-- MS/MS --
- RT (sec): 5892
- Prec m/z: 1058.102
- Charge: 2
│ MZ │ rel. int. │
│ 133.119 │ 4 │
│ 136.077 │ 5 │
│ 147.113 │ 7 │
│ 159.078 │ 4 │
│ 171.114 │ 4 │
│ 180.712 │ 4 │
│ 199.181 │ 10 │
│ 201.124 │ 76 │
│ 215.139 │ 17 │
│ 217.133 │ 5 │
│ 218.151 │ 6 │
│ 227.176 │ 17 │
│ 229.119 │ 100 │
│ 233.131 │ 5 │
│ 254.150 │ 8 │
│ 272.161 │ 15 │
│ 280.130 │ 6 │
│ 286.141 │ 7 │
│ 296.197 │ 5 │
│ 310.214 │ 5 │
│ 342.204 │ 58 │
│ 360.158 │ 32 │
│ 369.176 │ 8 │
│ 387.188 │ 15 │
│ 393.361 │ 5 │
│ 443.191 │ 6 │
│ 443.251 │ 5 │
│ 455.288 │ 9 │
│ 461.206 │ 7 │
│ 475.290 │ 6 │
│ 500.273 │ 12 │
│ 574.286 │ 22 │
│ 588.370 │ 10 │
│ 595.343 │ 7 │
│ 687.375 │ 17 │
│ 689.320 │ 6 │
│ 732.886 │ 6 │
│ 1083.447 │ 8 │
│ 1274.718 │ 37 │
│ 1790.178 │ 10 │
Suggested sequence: DIILTGLDPFDTLILSAVAK, probability 0.90
Chemical formula: C98H163N21O30; Calculated mass: 2114.1875 Da; Bond coverage: 7 of 19
Annotation: 147.11 is y1+, 218.15 is y2+, 475.29 is y5+, 588.37 is y6+, 229.12 is b2+, 342.20 is b3+, 455.29 is b4+, 595.34 is b6-H2O+, 201.12 is a2+, 159.08 is TG internal, 171.11 is GL internal, 199.18 is II-CO internal, 215.14 is LT internal, 227.18 is II internal, 254.15 is LTG-H2O internal, 272.16 is LTG internal, 286.14 is GLD internal, 360.16 is DPF internal, 387.19 is TGLD internal, 443.25 is DTLI internal, 461.21 is PFDT internal, 574.29 is PFDTL internal, 687.38 is PFDTLI internal

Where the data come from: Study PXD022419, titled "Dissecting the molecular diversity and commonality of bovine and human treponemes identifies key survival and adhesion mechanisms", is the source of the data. Recorded for this sample: material: cell pellet. The digest was prepared with trypsin. Run on Q Exactive.